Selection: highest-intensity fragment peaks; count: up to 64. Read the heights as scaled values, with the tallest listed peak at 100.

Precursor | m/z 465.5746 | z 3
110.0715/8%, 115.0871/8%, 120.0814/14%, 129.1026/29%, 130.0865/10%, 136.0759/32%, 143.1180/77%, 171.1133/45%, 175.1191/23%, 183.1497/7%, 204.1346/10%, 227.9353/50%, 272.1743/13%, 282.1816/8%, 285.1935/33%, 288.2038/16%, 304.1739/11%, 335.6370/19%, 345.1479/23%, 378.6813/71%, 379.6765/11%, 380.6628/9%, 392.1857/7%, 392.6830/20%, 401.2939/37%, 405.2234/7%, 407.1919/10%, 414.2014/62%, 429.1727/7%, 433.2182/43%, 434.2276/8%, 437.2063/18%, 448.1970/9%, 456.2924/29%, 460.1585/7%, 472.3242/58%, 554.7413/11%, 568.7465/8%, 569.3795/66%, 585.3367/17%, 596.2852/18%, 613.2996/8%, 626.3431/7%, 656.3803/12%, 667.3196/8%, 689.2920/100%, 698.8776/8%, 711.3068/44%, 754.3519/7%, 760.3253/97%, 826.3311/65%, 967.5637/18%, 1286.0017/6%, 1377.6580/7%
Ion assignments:
mz,ion
175.12,y1
288.20,y2
401.29,y3
472.32,y4
569.38,y5
285.19,y5(2+)
304.17,b2
433.22,b3
596.29,b4
711.31,b5
826.33,b6
405.22,a3
282.18,int PAL
120.08,imm. F
136.08,imm. Y
Putative peptide: RFEYDDPALIR
Match confidence: 0.99
Next best: none in contention
Calculated mass: 1393.6990 Da | Precursor mass error: +2.1 ppm | Matched intensity: 35% | Neutral mass: 1393.702 Da

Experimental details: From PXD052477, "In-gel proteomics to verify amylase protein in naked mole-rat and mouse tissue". Species listed for the study: Mus musculus and Heterocephalus glaber. Sample conditions: extract: in-gel tryptic digest. Digested with trypsin. How were the spectra acquired? On Orbitrap Exploris 480, using HCD.